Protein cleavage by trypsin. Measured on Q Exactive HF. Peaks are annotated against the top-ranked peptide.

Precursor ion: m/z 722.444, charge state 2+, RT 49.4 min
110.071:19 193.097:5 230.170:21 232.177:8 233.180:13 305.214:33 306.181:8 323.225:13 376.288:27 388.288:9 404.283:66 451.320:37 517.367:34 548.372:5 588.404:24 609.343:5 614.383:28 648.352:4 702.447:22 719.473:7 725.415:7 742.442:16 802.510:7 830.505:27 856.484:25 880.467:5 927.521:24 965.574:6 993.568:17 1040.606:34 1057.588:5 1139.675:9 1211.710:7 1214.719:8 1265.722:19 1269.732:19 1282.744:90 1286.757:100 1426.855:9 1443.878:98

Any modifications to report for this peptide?
Modified: yes (a TMTpro tag on the N-terminus and a TMTpro tag on K7).

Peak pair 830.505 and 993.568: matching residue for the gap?
The step is 163.063; tyrosine (Y) has residue mass 163.063 and matches it.

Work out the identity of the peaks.
305.21 (cleaved tag), 376.29 (a1), 404.28 (b1), 451.32 (y1), 517.37 (b2), 588.40 (b3), 614.38 (y2), 702.45 (b4), 725.42 (y3-NH3), 742.44 (y3), 802.51 (a5), 830.51 (b5), 856.48 (y4), 927.52 (y5), 965.57 (a6), 993.57 (b6), 1040.61 (y6), 1443.88 (prec)

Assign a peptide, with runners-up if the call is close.
[+304.2071]-VLANQYK[+304.2071] (high)

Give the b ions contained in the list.
b1, b2, b3, b4, b5 and b6.

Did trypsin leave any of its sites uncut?
Count: 0.